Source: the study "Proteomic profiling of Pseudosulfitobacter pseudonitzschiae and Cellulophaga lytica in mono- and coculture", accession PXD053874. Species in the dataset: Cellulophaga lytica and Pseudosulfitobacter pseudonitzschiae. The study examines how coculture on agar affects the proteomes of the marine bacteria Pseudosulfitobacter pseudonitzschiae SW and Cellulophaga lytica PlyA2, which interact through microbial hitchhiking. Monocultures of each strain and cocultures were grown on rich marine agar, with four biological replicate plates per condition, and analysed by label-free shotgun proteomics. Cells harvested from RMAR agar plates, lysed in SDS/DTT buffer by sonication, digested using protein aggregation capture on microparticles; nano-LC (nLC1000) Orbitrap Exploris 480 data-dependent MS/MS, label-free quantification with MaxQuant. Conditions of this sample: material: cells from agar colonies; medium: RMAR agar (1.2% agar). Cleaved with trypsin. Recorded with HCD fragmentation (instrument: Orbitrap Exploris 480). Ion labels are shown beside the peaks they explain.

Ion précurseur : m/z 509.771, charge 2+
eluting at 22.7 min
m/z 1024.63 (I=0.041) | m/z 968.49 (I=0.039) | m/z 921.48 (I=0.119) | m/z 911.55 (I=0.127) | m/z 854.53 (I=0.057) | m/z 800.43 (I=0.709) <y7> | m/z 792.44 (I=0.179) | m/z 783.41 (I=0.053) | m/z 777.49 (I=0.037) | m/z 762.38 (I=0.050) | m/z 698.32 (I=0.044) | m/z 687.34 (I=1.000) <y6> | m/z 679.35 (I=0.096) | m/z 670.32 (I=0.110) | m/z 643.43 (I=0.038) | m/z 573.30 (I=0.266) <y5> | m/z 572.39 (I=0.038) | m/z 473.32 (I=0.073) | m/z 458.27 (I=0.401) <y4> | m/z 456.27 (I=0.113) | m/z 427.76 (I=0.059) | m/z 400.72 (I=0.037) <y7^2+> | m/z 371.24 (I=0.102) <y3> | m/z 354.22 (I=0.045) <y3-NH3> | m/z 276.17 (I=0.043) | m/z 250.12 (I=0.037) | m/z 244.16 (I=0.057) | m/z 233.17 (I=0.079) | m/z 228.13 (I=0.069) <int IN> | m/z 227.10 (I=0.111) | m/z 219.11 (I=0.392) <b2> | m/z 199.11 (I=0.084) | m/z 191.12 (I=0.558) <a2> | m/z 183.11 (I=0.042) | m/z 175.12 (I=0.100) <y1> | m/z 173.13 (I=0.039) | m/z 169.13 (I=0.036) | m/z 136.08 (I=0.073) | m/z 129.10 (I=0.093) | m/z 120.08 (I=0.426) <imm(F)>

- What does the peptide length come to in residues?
  9 residues.

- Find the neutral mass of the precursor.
  1017.527 Da. Working: subtract the proton mass 1.00728 from the m/z, then multiply by 2.

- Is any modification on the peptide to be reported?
  No, none to report.

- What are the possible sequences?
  {"AFINDSPVR": 0.99}

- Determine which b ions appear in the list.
  b2.

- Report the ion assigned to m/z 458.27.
  The identity of the m/z 458.27 peak is y4: the last 4 residues (SPVR), charge 1+.